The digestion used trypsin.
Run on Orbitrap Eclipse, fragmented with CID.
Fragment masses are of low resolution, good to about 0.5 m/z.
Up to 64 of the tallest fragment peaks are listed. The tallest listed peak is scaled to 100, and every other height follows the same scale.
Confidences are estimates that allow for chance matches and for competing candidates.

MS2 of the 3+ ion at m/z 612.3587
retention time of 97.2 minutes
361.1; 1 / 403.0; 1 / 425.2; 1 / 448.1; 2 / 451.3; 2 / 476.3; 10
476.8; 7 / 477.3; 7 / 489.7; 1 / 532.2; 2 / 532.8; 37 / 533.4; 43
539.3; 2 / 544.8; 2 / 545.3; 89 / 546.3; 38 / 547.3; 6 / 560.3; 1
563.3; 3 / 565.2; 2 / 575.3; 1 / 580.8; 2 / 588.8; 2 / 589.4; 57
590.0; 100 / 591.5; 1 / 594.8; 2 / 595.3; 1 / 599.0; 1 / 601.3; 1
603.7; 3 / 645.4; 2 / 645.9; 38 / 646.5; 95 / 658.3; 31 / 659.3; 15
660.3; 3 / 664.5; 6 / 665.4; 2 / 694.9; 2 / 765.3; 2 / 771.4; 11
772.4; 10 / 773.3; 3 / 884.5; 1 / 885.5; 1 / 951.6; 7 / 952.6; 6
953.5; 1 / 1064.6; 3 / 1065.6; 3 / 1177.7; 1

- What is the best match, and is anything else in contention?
    (tmtpro)-LFVTGELLLPSGER - secure, 99%

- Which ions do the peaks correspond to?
  y5+ = 545.3 | b8++ = 589.4 | b9++ = 645.9 | y5+ M+1 = 546.3 | b7++ = 532.8 | y6+ = 658.3 | y6+ M+1 = 659.3 | y7+ = 771.4 | b6++ = 476.3 | b6+ = 951.6 | b3+ = 664.5 | b7+ = 1064.6 | b4+ = 765.3 | y4+ = 448.1 | b3+ M+1 = 665.4 | b8+ = 1177.7 | y8+ = 884.5

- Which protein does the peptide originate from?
  Holo-[acyl-carrier-protein] synthase (acpS, A0A291QDH0), residues 35 to 48.